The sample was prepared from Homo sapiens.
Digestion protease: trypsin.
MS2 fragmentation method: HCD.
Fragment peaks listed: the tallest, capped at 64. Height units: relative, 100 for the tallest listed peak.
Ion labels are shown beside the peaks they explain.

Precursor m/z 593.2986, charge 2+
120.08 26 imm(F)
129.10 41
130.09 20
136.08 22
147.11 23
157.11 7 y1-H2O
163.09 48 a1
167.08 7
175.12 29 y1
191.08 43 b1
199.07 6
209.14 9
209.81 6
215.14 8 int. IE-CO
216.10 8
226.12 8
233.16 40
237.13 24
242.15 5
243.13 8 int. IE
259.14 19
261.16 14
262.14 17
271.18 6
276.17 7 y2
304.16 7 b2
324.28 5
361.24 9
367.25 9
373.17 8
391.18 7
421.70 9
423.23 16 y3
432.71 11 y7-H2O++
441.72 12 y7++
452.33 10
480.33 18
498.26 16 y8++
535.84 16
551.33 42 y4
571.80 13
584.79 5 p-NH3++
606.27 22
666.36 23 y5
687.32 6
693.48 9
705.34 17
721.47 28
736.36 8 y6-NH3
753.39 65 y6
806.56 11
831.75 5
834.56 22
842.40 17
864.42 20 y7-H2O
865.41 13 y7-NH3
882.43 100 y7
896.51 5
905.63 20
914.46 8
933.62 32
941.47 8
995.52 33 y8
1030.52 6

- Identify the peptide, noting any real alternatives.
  {"(+43.01)-FIESDKFTR": "very high, 99%"}

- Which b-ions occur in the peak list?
  b1 and b2.